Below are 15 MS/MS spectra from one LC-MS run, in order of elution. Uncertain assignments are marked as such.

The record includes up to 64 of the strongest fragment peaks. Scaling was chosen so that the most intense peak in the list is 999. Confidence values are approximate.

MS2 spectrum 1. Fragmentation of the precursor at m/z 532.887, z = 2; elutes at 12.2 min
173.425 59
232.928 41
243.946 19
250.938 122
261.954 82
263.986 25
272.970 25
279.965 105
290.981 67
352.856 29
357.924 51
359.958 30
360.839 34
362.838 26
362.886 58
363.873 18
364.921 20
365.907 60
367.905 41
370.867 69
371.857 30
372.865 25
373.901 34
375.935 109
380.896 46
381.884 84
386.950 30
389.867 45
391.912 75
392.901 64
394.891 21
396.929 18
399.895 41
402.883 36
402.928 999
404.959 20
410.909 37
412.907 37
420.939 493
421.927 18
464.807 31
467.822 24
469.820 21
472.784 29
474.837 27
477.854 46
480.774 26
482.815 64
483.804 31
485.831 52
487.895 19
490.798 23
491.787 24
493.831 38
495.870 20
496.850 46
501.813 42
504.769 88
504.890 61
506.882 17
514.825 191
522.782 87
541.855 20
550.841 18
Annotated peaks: no ion series assigned
Assignment: unidentified

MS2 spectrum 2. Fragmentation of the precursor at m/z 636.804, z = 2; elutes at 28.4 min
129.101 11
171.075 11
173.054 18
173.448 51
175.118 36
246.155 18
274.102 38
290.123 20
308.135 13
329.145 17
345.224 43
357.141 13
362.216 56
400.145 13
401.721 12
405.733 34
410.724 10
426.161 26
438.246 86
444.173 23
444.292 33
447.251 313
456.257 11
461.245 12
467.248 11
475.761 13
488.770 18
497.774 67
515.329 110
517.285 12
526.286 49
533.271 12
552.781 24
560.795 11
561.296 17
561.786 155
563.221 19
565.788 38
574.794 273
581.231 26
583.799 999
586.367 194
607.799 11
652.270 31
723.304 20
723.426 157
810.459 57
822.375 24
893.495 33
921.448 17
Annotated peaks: no ion series assigned
Assignment: no confident match

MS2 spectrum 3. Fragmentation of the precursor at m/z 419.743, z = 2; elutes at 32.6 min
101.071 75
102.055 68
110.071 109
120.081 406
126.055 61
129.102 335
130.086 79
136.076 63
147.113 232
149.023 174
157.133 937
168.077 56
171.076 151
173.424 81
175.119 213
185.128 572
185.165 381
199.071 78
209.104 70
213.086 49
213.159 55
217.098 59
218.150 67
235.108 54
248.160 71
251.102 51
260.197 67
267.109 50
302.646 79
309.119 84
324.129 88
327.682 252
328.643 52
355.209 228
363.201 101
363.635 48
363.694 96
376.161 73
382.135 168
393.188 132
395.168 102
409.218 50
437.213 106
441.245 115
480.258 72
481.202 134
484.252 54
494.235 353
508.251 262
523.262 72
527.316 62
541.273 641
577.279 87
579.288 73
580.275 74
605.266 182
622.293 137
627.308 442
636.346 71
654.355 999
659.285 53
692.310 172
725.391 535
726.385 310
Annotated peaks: y6 654.355, a2 157.133, y5 541.273, b2 185.128, y7 725.391, y1-H2O 129.102, y6²⁺ 327.682, y1 147.113, y3 355.209, imm. H 110.071, int(LGEH) 437.213, int(GEHA) 395.168, y7²⁺ 363.201, int(GEH) 324.129, y1-NH3 130.086, y5-H2O 523.262, y6-H2O 636.346, int(HA) 209.104, imm. E 102.055, y2 218.150, y4 484.252, int(EH) 267.109
Assignment: LALGEHAK, very high, 99%
Intensity explained: 51% | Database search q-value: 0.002 | Source protein: 3-oxoacyl-[acyl-carrier-protein] synthase 2 (fabF, A0ABV1CZS9) | Organism: Enterocloster hominis | Residues the ladder does not order: none

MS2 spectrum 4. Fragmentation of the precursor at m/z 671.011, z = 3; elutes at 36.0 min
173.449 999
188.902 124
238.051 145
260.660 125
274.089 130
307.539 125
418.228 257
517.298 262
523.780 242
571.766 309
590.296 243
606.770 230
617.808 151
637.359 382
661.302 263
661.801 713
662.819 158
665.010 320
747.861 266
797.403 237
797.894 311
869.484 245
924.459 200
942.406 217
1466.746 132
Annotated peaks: no ion series assigned
Assignment: unidentified

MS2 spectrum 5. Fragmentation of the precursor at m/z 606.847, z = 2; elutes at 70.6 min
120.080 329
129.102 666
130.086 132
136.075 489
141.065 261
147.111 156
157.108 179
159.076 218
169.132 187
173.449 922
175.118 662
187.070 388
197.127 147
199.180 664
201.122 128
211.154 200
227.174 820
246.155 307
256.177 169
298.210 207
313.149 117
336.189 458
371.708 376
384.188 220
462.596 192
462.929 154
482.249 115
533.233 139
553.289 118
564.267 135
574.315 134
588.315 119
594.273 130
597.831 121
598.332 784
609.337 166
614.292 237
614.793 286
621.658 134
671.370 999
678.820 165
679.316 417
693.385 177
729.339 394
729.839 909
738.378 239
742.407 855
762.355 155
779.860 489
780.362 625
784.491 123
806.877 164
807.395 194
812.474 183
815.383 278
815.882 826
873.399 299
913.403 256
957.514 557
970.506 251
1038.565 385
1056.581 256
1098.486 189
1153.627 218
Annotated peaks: precursor-NH3²⁺ 598.332, y1 175.118, y8 957.514, b9 1038.565, imm. F 120.080, y9 1056.581, y3-NH3 384.188, b7 812.474, y1-H2O 157.108, b2 256.177, precursor-H2O²⁺ 597.831
Assignment: RVPVVNFPER, moderate, 65%

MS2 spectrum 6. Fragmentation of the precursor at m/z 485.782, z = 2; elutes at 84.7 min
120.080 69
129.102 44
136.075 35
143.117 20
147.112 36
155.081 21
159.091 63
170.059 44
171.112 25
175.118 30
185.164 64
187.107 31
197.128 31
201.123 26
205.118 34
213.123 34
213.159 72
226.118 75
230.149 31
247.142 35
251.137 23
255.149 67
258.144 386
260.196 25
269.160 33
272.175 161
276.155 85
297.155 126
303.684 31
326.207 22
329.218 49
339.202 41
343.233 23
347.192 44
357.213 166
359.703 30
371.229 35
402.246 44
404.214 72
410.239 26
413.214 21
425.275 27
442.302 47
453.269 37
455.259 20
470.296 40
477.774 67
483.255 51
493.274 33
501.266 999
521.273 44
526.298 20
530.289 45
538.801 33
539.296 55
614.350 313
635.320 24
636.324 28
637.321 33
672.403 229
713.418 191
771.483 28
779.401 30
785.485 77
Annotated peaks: b3 258.144, y7 713.418, y7²⁺ 357.213, y1-H2O 129.102, y1 147.112, b4 371.229, a3 230.149, b5-H2O 410.239, b2 171.112, y2 260.196, a4 343.233, a2 143.117
Assignment: AVSLGADPIK, very low, 25%

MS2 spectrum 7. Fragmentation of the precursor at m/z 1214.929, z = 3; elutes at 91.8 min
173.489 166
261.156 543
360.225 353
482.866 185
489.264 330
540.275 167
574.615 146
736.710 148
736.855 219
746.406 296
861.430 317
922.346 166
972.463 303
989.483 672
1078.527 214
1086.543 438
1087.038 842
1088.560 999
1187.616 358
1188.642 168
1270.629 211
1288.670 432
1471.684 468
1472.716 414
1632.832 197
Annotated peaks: no ion series assigned
Assignment: none found

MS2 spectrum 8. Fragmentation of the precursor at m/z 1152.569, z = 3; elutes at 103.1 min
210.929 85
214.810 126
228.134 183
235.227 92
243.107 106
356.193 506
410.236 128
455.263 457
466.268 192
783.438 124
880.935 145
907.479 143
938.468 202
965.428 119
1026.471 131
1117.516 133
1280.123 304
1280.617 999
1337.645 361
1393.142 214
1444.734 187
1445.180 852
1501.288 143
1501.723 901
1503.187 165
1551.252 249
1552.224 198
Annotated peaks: b3 356.193, b4 455.263, y23²⁺ 1280.123, y4 466.268, b2 228.134, y8 907.479, b7 783.438
Assignment: INQVLSQNPSEEELDRPAQEGDVVNIDYVGK, low, 60%

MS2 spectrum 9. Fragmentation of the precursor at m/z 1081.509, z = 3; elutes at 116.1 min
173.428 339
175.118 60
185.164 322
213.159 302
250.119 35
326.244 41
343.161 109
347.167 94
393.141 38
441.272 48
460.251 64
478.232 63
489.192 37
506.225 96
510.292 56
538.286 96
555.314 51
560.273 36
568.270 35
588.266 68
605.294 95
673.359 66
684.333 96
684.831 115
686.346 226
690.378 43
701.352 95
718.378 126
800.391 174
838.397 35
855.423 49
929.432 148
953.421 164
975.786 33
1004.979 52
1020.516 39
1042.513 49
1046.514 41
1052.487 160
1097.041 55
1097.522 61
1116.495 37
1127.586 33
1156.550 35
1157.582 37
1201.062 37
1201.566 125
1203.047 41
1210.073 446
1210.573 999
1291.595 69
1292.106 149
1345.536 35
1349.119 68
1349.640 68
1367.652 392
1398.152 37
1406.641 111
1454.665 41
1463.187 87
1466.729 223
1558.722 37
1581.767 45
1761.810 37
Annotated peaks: no ion series assigned
Assignment: unknown

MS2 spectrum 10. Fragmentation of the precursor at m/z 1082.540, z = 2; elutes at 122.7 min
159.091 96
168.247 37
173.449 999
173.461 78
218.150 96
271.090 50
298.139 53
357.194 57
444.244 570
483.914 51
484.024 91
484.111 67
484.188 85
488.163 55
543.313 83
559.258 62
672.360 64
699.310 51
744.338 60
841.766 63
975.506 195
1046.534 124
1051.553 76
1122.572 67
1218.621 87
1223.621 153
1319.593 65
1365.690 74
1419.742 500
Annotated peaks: no ion series assigned
Assignment: no confident match

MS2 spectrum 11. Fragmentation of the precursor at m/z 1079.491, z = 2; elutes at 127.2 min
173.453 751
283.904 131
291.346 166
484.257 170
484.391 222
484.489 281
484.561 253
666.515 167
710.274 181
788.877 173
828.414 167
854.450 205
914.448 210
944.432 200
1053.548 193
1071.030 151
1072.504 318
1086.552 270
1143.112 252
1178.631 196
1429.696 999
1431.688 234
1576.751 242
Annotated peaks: no ion series assigned
Assignment: unidentified

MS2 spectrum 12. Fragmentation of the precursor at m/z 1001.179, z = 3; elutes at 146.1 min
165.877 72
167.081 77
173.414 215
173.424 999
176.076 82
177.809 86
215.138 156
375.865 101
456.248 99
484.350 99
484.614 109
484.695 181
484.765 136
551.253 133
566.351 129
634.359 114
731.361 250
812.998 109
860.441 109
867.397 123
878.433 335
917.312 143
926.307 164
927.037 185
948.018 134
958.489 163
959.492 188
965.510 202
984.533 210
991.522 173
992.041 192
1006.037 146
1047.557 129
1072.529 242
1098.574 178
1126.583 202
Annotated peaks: no ion series assigned
Assignment: no peptide assigned

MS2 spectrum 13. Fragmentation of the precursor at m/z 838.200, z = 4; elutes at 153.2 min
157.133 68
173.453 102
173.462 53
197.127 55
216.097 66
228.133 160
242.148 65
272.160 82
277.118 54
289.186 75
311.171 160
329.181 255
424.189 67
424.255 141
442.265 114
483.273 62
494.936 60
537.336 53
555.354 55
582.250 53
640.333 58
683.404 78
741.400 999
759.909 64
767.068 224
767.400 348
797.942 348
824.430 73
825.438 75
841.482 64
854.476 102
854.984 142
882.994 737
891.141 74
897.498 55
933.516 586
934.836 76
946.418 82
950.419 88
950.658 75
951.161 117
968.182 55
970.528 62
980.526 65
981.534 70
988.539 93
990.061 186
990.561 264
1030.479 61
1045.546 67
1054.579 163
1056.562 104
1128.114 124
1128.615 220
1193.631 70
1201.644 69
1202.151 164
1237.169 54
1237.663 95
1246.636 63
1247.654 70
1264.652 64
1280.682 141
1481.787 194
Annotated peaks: no ion series assigned
Assignment: no confident match

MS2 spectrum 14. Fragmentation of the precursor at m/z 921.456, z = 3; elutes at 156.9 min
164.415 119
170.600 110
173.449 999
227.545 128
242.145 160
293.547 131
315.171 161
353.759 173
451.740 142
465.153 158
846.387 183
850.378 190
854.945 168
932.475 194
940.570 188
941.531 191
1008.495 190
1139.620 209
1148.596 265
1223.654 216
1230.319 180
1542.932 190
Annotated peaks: no ion series assigned
Assignment: no peptide assigned

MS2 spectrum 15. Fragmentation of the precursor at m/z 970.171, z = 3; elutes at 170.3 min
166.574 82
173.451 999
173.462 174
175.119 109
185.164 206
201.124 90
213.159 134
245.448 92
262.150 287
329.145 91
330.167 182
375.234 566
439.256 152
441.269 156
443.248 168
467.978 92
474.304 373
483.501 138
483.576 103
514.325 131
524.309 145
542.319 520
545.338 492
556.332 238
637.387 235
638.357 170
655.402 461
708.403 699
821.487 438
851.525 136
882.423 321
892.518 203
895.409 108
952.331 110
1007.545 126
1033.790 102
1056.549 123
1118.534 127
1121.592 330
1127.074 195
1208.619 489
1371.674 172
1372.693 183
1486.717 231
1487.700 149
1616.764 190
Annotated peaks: no ion series assigned
Assignment: not identified
Several fragments fit a peptide of similar m/z: VLTDLLPVLEAQEDYSNDALYAVLSR [z=3] - y1 175.119, b2 213.159, y2 262.150, y3 375.234, y4 474.304, b5 542.319, y5 545.338, b6 655.402, y6 708.403, y7 821.487, b8 851.525, y9 1007.545, y10 1121.592, y11 1208.619, y13 1486.717

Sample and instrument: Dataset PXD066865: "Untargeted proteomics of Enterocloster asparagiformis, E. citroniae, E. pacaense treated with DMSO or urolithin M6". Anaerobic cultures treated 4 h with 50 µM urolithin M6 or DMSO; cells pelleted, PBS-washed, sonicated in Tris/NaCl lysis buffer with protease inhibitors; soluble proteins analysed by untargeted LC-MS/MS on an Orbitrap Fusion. Recorded for this sample: material: cell lysate; treatment: vehicle (DMSO); time: 4 h. Digestion: trypsin. These spectra were measured on Orbitrap Fusion.